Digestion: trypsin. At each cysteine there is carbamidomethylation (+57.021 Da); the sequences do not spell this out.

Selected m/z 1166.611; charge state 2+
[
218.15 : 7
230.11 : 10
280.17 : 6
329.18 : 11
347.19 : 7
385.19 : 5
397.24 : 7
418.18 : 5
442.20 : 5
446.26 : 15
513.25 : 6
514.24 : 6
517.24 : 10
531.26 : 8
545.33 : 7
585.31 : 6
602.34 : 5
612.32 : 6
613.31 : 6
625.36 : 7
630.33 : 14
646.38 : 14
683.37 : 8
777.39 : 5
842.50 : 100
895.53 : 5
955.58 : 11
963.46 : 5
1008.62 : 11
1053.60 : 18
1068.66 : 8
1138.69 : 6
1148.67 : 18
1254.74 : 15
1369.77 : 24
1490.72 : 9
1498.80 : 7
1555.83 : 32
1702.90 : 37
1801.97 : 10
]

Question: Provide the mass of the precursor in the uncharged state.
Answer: Multiplying (m/z − 1.00728) by 2 gives a neutral mass of 2331.207 Da.

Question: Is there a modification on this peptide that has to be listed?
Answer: Yes. Modification list: deamidation on N10.

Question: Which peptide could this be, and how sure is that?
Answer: IGMTQVFGEN(deam)GELIPVTVVEAK (confidence 0.99)

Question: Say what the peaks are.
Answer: 218.15 is y2, 347.19 is y3, 446.26 is y4, 545.33 is y5, 646.38 is y6, 842.50 is y8, 955.58 is y9, 1068.66 is y10, 1254.74 is y12, 1369.77 is y13, 1498.80 is y14, 1555.83 is y15, 1702.90 is y16, 1801.97 is y17, 531.26 is b5, 630.33 is b6, 777.39 is b7, 963.46 is b9, 1490.72 is b14, 329.18 is y3-H2O, 385.19 is b4-H2O, 513.25 is b5-H2O, 514.24 is b5-NH3, 612.32 is b6-H2O, 613.31 is b6-NH3, 602.34 is a6, 230.11 is internal-TQ, 397.24 is internal-PVTV, 418.18 is internal-GMTQ, 625.36 is internal-PVTVVE

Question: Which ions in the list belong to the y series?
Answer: y2, y3, y4, y5, y6, y8, y9, y10, y12, y13, y14, y15, y16 and y17.

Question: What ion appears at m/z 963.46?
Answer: m/z 963.46: b9, the first 9 residues (IGMTQVFGE), charge 1+.

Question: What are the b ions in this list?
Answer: b5, b6, b7, b9 and b14.